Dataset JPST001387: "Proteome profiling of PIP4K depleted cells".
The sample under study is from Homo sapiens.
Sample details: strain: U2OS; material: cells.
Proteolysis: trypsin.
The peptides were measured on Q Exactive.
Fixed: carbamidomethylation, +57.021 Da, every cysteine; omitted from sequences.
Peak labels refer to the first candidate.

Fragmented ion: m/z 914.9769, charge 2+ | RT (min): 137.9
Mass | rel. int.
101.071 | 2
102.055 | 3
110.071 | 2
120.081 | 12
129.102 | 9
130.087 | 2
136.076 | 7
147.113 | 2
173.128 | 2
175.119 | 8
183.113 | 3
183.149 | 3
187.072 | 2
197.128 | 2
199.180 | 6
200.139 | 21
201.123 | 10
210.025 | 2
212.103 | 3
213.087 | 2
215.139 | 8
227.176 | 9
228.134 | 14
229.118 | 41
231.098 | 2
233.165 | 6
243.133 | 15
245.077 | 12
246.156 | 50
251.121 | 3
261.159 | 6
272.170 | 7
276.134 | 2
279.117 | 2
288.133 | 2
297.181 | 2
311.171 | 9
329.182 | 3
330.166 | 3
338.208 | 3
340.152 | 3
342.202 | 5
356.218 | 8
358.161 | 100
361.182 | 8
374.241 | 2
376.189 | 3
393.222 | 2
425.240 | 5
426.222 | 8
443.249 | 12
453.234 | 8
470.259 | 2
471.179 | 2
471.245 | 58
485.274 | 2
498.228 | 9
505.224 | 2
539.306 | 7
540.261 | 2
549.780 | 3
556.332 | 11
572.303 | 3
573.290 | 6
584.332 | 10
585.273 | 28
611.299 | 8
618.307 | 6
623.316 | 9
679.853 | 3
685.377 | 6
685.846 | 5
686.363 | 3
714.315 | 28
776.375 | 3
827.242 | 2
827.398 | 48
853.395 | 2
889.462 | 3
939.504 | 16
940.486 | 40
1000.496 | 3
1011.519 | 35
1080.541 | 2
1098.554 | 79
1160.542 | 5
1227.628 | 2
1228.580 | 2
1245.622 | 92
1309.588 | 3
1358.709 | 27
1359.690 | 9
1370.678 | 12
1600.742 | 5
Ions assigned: 175.12 y1 | 1245.62 y10 | 623.32 y10++ | 1358.71 y11 | 679.85 y11++ | 229.12 b2 | 342.20 b3 | 471.25 b4 | 584.33 b5 | 453.23 b4-H2O | 201.12 a2 | 443.25 a4 | 556.33 a5 | 338.21 int. LLE-H2O | 356.22 int. LLE | 102.06 imm. E | 110.07 imm. H
Putative IDs:
1) DLLELETSM(ox)KDLHIR | probable, 90%
Monoisotopic mass: 1827.9400 Da
Intensity explained: 29%
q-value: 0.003
Taxon: Homo sapiens
Residues whose order the peaks leave open: D1-L2, E6-I14